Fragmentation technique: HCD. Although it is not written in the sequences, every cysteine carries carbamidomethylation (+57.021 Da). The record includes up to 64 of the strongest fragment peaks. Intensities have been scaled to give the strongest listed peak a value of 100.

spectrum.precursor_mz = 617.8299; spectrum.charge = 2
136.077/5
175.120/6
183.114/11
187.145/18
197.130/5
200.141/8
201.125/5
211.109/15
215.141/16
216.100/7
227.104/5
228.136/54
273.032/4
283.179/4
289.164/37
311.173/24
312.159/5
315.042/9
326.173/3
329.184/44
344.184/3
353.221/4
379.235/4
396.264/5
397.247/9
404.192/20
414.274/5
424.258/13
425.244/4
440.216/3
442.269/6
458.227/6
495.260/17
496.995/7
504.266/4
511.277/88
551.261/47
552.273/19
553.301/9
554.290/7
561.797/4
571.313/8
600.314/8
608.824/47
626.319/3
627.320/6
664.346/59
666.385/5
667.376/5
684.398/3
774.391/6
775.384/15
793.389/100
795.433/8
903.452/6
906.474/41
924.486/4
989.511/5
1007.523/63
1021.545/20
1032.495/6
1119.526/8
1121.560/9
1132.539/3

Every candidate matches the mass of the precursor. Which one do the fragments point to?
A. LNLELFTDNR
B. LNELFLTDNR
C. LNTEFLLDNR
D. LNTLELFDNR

It's D: LNTLELFDNR.

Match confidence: 99%
Assignments: y1 175.120 | y2 289.164 | y3 404.192 | y4 551.261 | y5 664.346 | y6 793.389 | y7 906.474 | y8 1007.523 | y8++ 504.266 | y9 1121.560 | b2 228.136 | b3 329.184 | b4 442.269 | b5 571.313 | b6 684.398 | y6-H2O 775.384 | y8-H2O 989.511 | y8-H2O++ 495.260 | b2-NH3 211.109 | b3-H2O 311.173 | b3-NH3 312.159 | b4-H2O 424.258 | b4-NH3 425.244 | b5-H2O 553.301 | b5-NH3 554.290 | b6-H2O 666.385 | b6-NH3 667.376 | a2 200.141 | a4 414.274 | precursor-H2O++ 608.824 | internal TL-CO 187.145 | internal TL-H2O 197.130 | internal TL 215.141 | internal NT 216.100 | internal TLE-H2O 326.173 | internal TLE 344.184 | internal NTLE 458.227